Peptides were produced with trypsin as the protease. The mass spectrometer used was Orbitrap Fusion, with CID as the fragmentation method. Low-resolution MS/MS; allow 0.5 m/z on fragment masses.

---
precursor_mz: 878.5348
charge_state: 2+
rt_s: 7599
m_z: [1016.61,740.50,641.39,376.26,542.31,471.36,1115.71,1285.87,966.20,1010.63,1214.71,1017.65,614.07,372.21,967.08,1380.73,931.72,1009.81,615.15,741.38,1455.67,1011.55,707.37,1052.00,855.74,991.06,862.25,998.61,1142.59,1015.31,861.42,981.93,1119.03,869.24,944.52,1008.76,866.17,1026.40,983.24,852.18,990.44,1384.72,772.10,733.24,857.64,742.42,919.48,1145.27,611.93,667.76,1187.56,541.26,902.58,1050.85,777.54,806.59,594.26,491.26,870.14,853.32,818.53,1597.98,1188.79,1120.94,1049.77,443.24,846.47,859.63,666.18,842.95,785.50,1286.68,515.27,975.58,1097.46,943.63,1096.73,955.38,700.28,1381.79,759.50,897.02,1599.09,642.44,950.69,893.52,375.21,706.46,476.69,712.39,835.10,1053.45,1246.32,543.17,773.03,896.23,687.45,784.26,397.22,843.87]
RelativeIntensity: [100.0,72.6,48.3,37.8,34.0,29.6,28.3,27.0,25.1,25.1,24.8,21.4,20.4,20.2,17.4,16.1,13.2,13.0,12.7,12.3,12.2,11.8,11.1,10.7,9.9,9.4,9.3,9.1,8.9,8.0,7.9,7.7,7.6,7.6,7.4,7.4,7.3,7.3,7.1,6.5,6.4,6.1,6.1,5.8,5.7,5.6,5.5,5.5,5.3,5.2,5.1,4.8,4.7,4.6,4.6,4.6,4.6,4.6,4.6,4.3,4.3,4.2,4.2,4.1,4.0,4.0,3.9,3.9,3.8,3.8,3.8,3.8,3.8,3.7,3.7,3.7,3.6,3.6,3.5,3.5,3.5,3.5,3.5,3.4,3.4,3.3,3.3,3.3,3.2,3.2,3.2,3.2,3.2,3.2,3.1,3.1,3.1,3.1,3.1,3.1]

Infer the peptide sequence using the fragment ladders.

Taking the precursor at m/z 878.5348 with its charge of 2+, we get a neutral mass of 1755.055 Da.

y fragments, read from the C-terminus, starting with one water and one proton (19.018):
y1 376.26: +357.24 = K(+229.16)
y2 491.26: +115.00 = D
y4 707.37: +216.11 = a gap that may be D + T, or E + S (this step gives no order)
y6 919.48: +212.11 = a gap that may be D + P, or L/I + V (this step gives no order)
y7 1016.61: +97.13 = P
y8 1115.71: +99.10 = V
y9 1214.71: +99.00 = V
y10 1285.87: +71.16 = A
y11 1384.72: +98.85 = V
Between the last y ion and the whole peptide (MH+): 371.34 = tentatively A + A, after taking off the terminal +229.16

Start at 1.007 (a proton) and follow the b series from the N-terminus:
b2 372.21: +371.20 = tentatively A + A, after taking off the terminal +229.16
b3 471.36: +99.15 = V
b4 542.31: +70.95 = A
b5 641.39: +99.08 = V
b6 740.50: +99.11 = V
b8 950.69: +210.19 = a gap that may be L/I + P (this step gives no order)
b9 1049.77: +99.08 = V
b? 1380.73: +330.96 = a gap (residues unknown)
Taking water and the last b ion from MH+ leaves 357.32 = K(+229.16)

Between the cleavages of b 950.69 and y 919.48, by the precursor mass: 113.10 = L/I

The steps fix [gap 371.20]VAVVPLV[gap 216.11]DK(tmt), where a mass stands for residues that they leave open. I and L are not distinguished.

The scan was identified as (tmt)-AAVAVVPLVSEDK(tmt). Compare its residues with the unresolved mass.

371.20 = (tmt)-AA (calculated 371.237)
216.11 = SE (calculated 216.075)
The whole peptide comes to 1755.055 Da, against 1755.055 measured.

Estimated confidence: high, 99%
Interpreted peaks: 372.21 -> b2, 376.26 -> y1, 443.24 -> a3, 471.36 -> b3, 491.26 -> y2, 542.31 -> b4, 543.17 -> b4 isotope, 641.39 -> b5, 642.44 -> b5 isotope, 707.37 -> y4, 740.50 -> b6, 741.38 -> b6 isotope, 902.58 -> y6-NH3, 919.48 -> y6, 950.69 -> b8, 998.61 -> y7-H2O, 1016.61 -> y7, 1017.65 -> y7 isotope, 1049.77 -> b9, 1115.71 -> y8, 1214.71 -> y9, 1285.87 -> y10, 1286.68 -> y10 isotope, 1380.73 -> b12, 1381.79 -> b12 isotope, 1384.72 -> y11